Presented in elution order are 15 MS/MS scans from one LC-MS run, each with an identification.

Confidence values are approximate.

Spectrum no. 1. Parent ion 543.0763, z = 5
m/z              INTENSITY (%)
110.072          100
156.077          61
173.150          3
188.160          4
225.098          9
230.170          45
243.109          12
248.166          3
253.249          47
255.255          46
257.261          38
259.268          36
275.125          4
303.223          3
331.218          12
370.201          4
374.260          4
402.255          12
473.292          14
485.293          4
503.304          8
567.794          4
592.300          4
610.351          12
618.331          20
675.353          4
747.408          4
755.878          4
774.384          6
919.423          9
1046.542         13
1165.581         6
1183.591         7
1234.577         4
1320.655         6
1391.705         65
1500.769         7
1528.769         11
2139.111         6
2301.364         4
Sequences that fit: {"[TMT6plex]-TATDGEDK[TMT6plex]DHHK[TMT6plex]DETTSH": "99%"}
Measured neutral mass: 2710.345 Da
Identified fragments: H immonium (110.072); b9 (1391.705); y1 (156.077); intact tag (230.170); b4 (618.331); DK[TMT6plex] internal (473.292); y7 (1046.542); b1 (331.218); K[TMT6plex]DH internal (610.351); b2 (402.255); y2 (243.109); b10 (1528.769); y2-H2O (225.098); b7 (919.423); b3 (503.304); a10 (1500.769); y8 (1183.591); y9 (1320.655); y8-H2O (1165.581); a2 (374.260); K[TMT6plex]DHH internal (747.408); HH internal (275.125); y8²⁺ (592.300); b5 (675.353); b10-H2O²⁺ (755.878); b3-H2O (485.293); a1 (303.223)

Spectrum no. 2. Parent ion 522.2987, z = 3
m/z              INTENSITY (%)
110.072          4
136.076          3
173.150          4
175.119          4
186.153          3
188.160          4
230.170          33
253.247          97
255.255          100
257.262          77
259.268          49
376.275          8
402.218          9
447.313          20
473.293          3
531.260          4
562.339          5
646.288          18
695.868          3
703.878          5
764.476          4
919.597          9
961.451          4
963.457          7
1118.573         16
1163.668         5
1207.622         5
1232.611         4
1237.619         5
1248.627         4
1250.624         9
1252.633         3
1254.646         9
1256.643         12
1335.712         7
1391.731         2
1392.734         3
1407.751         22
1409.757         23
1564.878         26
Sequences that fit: {"[TMT6plex]-GDEDK[TMT6plex]DAK[TMT6plex]": "90%"}
Measured neutral mass: 1563.874 Da
Identified fragments: intact tag (230.170); prec (1564.878); y2 (447.313); b4 (646.288); b6 (1118.573); b2 (402.218); y4 (919.597); y1 (376.275); y3 (562.339); y6 (1163.668); b3 (531.260)

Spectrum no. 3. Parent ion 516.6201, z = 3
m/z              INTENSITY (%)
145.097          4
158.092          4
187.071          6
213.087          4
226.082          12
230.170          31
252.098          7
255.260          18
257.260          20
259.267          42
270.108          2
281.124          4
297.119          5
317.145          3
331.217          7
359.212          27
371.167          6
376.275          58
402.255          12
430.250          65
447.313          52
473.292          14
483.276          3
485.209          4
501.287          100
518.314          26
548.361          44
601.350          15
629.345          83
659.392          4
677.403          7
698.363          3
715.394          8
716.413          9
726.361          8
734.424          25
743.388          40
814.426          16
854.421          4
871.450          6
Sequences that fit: {"[TMT6plex]-EAAQNAGETAK[TMT6plex]": "99%"}
Measured neutral mass: 1546.838 Da
Identified fragments: b3 (501.287); b4 (629.345); b2 (430.250); y1 (376.275); y2 (447.313); y3 (548.361); b5 (743.388); intact tag (230.170); b1 (359.212); y5 (734.424); b6 (814.426); a4 (601.350); a3 (473.292); a2 (402.255); y5-H2O (716.413); b5-NH3 (726.361); a5 (715.394); a1 (331.217); y4 (677.403); GE internal (187.071); b7 (871.450); QNAG internal (371.167); y4-H2O (659.392); b7-NH3 (854.421); b3-H2O (483.276)

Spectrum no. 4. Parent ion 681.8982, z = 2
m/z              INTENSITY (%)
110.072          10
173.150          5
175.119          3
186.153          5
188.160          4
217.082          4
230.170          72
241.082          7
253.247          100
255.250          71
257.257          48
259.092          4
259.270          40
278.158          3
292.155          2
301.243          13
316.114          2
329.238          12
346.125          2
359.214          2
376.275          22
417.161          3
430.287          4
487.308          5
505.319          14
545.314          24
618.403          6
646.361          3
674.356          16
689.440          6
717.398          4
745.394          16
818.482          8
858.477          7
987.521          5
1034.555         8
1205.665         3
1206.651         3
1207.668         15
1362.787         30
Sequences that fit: {"[TMT6plex]-VTDEAIEK[TMT6plex]": "99%"}
Measured neutral mass: 1361.782 Da
Identified fragments: intact tag (230.170); prec (1362.787); b3 (545.314); y1 (376.275); b5 (745.394); b4 (674.356); y2 (505.319); a1 (301.243); b1 (329.238); y5 (818.482); y7 (1034.555); b6 (858.477); y3 (618.403); y4 (689.440); y2-H2O (487.308); b7 (987.521); b2 (430.287); a5 (717.398); TDEA internal (417.161); a4 (646.361); DEA internal (316.114); TDE internal (346.125)

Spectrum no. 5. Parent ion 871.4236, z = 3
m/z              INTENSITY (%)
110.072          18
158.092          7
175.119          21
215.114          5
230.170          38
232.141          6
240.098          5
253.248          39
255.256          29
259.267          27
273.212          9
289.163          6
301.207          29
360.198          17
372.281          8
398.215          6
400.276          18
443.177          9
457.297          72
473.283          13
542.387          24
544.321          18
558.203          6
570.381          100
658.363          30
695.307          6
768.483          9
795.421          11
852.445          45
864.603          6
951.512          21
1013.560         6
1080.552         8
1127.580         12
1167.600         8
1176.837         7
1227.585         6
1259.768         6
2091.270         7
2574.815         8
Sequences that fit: {"[TMT6plex]-AVGLPTEDDM[Oxidation]GNSEVGHNALGAGR": "99%"}
Measured neutral mass: 2611.249 Da
Identified fragments: b4 (570.381); b3 (457.297); y9 (852.445); intact tag (230.170); y7 (658.363); b1 (301.207); a4 (542.387); y10 (951.512); y1 (175.119); H immonium (110.072); b2 (400.276); y6 (544.321); y4 (360.198); y5 (473.283); b9 (1127.580); y8 (795.421); PTED internal (443.177); a1 (273.212); b6 (768.483); y11 (1080.552); a2 (372.281); y1-NH3 (158.092); y8²⁺ (398.215); y2 (232.141); PTEDD internal (558.203); y2-NH3 (215.114)

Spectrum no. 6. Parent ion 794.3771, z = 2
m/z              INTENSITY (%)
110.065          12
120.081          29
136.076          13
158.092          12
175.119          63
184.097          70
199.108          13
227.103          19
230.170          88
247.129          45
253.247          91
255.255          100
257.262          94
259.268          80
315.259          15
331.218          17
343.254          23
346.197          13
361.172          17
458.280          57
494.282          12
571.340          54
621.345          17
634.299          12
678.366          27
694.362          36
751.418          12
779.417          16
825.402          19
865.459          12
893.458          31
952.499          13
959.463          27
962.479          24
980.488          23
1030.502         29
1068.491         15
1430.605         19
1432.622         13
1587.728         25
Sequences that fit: {"[TMT6plex]-TYAEMENVMDR": "90%"}
Measured neutral mass: 1586.740 Da
Identified fragments: intact tag (230.170); y1 (175.119); b4 (694.362); prec (1587.728); b5 (825.402); b1 (331.218); b7 (1068.491); Y immonium (136.076); y1-NH3 (158.092); y5 (634.299); b2 (494.282)

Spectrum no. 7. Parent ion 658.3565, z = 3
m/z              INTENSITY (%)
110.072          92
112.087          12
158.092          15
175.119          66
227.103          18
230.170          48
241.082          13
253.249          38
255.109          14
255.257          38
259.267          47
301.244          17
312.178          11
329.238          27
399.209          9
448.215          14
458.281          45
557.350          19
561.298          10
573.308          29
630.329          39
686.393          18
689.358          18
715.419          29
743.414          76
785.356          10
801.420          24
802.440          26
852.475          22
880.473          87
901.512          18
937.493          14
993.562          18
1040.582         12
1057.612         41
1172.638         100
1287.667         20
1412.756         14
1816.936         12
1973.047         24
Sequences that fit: {"[TMT6plex]-VEVEDDRVLQISGER": "99%"}
Measured neutral mass: 1972.048 Da
Identified fragments: y10 (1172.638); y1 (175.119); intact tag (230.170); b2 (458.281); y9 (1057.612); b1 (329.238); y7 (802.440); b5 (801.420); prec (1973.047); y11 (1287.667); b3 (557.350); b4 (686.393); y6 (689.358); y8 (901.512); a1 (301.244); y1-NH3 (158.092); b10 (1412.756); y4 (448.215); y9-NH3 (1040.582); R-NH3 immonium (112.087); y5 (561.298)

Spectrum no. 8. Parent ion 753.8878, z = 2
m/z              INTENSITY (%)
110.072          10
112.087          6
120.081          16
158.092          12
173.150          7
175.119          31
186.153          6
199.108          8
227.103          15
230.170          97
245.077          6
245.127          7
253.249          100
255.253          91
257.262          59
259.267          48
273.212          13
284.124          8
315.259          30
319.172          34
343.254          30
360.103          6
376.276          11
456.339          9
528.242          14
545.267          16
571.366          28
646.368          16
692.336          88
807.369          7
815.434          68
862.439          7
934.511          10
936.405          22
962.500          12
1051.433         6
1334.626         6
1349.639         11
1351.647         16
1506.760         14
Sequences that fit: {"[TMT6plex]-ILDEDFPEGSR": "99%"}
Measured neutral mass: 1505.761 Da
Identified fragments: intact tag (230.170); y6 (692.336); b5 (815.434); y3 (319.172); y1 (175.119); a1 (315.259); b1 (343.254); b3 (571.366); y8 (936.405); F immonium (120.081); y5 (545.267); PE internal (227.103); prec (1506.760); y5-NH3 (528.242); b6 (962.500); y1-NH3 (158.092); a6 (934.511); b2 (456.339); PEG internal (284.124); PE-CO internal (199.108); y7 (807.369); y2-NH3 (245.127); R-NH3 immonium (112.087); y9 (1051.433); DED internal (360.103); DE internal (245.077)

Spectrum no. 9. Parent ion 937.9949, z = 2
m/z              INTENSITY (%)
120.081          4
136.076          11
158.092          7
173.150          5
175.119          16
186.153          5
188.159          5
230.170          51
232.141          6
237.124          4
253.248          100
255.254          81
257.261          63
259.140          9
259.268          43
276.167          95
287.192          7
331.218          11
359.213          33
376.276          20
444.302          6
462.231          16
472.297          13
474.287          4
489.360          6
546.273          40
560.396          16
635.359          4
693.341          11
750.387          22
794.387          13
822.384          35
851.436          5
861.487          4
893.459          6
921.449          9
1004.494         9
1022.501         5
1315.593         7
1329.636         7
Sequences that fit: {"[TMT6plex]-EIYDTYGEDALK[TMT6plex]": "99%"}
Measured neutral mass: 1873.975 Da
Identified fragments: intact tag (230.170); b1 (359.213); b4 (750.387); y1 (376.276); y3 (560.396); b2 (472.297); Y immonium (136.076); y10-H2O²⁺ (693.341); a1 (331.218); b9 (1315.593); a2 (444.302); y2 (489.360); b5 (851.436); y6 (861.487); b3 (635.359)

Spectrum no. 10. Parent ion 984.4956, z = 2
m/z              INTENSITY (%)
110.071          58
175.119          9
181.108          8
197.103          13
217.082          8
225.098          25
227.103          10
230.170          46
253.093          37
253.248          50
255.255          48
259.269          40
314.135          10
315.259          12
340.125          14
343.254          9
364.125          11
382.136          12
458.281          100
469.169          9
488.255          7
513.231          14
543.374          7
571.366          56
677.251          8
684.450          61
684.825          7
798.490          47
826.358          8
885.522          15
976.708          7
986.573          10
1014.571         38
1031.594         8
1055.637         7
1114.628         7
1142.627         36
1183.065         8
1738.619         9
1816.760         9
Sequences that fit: {"[TMT6plex]-LDLLNSEQPESHDEL": "99%"}
Measured neutral mass: 1966.977 Da
Identified fragments: b2 (458.281); b4 (684.450); H immonium (110.071); b3 (571.366); b5 (798.490); intact tag (230.170); b7 (1014.571); HD internal (253.093); b8 (1142.627); SH internal (225.098); b6 (885.522); y4 (513.231); SHD internal (340.125); SH-CO internal (197.103); a1 (315.259); HDE internal (382.136); HDE-H2O internal (364.125); a7 (986.573); PES internal (314.135); PE internal (227.103); b1 (343.254); ESHD internal (469.169); y7 (826.358); SE internal (217.082); a3 (543.374); a8 (1114.628)

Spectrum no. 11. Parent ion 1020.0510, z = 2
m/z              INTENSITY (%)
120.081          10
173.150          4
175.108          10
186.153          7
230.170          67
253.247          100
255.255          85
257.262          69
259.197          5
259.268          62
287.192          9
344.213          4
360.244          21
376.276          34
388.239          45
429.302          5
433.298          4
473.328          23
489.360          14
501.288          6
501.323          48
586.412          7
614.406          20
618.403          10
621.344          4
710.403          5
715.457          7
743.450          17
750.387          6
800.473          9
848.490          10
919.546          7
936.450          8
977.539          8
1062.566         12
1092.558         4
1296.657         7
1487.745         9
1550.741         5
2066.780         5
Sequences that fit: {"[TMT6plex]-GTIIEGFDETEELK[TMT6plex]": "99%"}
Measured neutral mass: 2038.087 Da
Identified fragments: intact tag (230.170); b3 (501.323); b2 (388.239); y1 (376.276); a3 (473.328); a2 (360.244); b4 (614.406); b5 (743.450); y2 (489.360); b8 (1062.566); y3 (618.403); F immonium (120.081); y5 (848.490); b1 (287.192); b6 (800.473); y6 (977.539); y9 (1296.657); a4 (586.412); a5 (715.457); a1 (259.197); b12 (1550.741); y7 (1092.558)

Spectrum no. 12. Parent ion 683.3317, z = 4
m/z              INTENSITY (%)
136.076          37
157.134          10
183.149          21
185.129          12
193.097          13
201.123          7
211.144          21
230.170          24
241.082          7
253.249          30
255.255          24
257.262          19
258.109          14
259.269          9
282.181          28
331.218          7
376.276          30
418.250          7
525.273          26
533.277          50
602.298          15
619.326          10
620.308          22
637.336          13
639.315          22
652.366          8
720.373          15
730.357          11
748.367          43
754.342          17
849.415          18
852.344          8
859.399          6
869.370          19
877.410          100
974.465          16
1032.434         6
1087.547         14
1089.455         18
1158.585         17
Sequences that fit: {"[+229.1629]-TSDSQEPLAIAADIGYDDNC[+45.9877]K[+229.1629]": "90%"}
Measured neutral mass: 2729.298 Da
Identified fragments: b6 (877.410); b3 (533.277); b5 (748.367); Y immonium (136.076); y1 (376.276); PLA internal (282.181); y2 (525.273); intact tag (230.170); b4 (620.308); y3 (639.315); PL-CO internal (183.149); PL internal (211.144); y5 (869.370); a6 (849.415); y7 (1089.455); b9 (1158.585); y4 (754.342); b7 (974.465); a5 (720.373); b4-H2O (602.298); QE internal (258.109); b8 (1087.547); LA internal (185.129); b5-H2O (730.357); LA-CO internal (157.134); y5-NH3 (852.344); b2 (418.250); b1 (331.218); y6 (1032.434); b6-H2O (859.399)

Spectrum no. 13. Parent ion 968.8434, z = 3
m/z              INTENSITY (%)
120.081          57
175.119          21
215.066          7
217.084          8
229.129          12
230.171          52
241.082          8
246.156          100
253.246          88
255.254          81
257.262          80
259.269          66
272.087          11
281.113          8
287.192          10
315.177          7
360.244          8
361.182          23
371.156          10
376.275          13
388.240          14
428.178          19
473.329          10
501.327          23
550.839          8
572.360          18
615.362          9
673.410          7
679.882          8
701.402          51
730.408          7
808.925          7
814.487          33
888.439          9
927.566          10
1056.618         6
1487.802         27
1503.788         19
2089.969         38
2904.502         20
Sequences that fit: {"[TMT6plex]-GTLAELLEETDEK[TMT6plex]EGIEIDDAR": "99%"}
Measured neutral mass: 2903.508 Da
Identified fragments: y2 (246.156); intact tag (230.171); b5 (701.402); b6 (814.487); y3 (361.182); b3 (501.327); y1 (175.119); prec (2904.502); y11 (1503.788); b4 (572.360); b2 (388.240); y2-NH3 (229.129); b7 (927.566); b1 (287.192); a3 (473.329); y8 (888.439); a2 (360.244); a5 (673.410); b8 (1056.618)

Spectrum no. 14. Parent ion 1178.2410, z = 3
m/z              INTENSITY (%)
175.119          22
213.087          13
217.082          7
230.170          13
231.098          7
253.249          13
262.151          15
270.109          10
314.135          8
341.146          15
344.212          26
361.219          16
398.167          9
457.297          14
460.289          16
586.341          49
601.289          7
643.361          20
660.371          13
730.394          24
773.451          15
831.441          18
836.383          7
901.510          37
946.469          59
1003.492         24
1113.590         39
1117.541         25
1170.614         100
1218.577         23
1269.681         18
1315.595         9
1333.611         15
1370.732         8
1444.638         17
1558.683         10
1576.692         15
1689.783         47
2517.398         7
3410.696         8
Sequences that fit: {"[TMT6plex]-NLEGSTNGNTDENLMLTETVGPDQIAEVVSR": "90%"}
Measured neutral mass: 3531.701 Da
Identified fragments: y11 (1170.614); b3 (586.341); y10 (1113.590); y8 (901.510); b1 (344.212); b5 (730.394); y1 (175.119); b4 (643.361); b6 (831.441); y12 (1269.681); b12-NH3 (1444.638); y3 (361.219); y4 (460.289); y7 (773.451); PDQ internal (341.146); y2 (262.151); b2 (457.297); intact tag (230.170); y6 (660.371); PD internal (213.087); GPD internal (270.109); b13-NH3 (1558.683); b11-NH3 (1315.595); GPDQ internal (398.167); y13 (1370.732); TE internal (231.098); TD internal (217.082)

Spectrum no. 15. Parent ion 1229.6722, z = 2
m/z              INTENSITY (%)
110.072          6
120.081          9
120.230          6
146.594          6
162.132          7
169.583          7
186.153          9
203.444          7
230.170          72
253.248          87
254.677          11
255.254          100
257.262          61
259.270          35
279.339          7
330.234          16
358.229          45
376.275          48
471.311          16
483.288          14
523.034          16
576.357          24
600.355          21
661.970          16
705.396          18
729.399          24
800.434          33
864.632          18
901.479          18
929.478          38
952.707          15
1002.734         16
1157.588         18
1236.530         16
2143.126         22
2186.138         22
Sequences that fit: {"[TMT6plex]-QLEEAEIDAIVAEIEAEK[TMT6plex]": "99%"}
Measured neutral mass: 2457.330 Da
Identified fragments: intact tag (230.170); y1 (376.275); b1 (358.229); b6 (929.478); b5 (800.434); y3 (576.357); b4 (729.399); b3 (600.355); b8 (1157.588); a6 (901.479); y4 (705.396); a1 (330.234); b2 (471.311)

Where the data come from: Sample species: Lathyrus oleraceus subsp. oleraceus. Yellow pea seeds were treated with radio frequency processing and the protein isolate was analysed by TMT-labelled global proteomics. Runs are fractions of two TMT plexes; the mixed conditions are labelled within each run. Recorded for this sample: material: seed protein isolate. Cleavage enzyme: trypsin. Data acquired on Q Exactive.